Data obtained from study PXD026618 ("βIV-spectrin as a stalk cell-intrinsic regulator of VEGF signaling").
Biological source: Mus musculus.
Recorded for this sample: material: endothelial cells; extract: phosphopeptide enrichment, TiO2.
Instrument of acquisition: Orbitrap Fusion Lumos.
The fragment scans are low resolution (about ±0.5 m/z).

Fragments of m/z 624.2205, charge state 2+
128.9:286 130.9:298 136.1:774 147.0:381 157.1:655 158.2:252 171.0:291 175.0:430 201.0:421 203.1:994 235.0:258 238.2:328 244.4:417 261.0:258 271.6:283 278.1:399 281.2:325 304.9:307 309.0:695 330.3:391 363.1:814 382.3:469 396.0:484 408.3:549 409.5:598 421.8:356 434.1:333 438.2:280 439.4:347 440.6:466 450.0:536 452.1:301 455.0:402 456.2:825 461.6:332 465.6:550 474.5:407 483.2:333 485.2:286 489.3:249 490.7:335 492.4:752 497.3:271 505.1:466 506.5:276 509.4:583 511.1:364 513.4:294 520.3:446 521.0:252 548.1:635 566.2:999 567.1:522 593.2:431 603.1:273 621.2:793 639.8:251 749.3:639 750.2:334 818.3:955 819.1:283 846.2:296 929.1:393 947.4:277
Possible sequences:
#1 SDES[+79.9663]GAEETDK [strong, 90%]
#2 S[+79.9663]DESGAEETDK [very weak, 10%]
These differ only in where the modification sits.
Mods: phosphorylation on S4 | Formula: C44H71N12O28P | Error: +2.1 ppm | Protein: THO complex subunit 2 (Thoc2, B1AZI6) | Species: Mus musculus | Measured neutral mass: 1246.426 Da
Marked peaks for the leading candidate: y1 147.0; a2 175.0; b2 203.1; y3 363.1; y4 492.4; y5-H2O 603.1; y5 621.2; y7 749.3; y7 13C 750.2; y8-H3PO4 818.3; y9-H3PO4 947.4